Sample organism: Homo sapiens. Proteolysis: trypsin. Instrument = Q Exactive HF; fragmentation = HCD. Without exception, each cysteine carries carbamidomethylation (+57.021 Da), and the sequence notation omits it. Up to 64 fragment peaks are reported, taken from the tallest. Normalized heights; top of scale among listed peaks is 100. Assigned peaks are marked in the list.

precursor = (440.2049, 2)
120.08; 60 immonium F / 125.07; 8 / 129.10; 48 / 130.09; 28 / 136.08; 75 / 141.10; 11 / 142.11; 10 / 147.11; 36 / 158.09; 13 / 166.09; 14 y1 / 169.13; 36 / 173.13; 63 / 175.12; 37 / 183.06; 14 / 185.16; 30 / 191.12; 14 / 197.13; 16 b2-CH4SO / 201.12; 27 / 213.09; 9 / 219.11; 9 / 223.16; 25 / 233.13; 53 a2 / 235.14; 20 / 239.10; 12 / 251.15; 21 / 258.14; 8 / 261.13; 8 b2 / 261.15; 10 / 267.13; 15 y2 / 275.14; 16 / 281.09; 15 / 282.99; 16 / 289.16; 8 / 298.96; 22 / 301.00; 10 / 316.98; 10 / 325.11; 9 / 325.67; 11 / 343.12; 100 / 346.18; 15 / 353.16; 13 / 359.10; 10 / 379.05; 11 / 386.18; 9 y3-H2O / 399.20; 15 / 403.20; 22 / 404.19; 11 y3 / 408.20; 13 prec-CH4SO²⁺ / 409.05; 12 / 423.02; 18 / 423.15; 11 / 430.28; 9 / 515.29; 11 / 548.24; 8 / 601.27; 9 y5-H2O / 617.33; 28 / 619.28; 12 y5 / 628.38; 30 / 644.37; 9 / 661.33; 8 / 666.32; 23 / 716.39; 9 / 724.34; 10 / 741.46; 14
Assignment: M[Oxidation]LTNHTF (weak, 55%) or anything else (weak, 45%)
Precursor neutral mass: 878.395 Da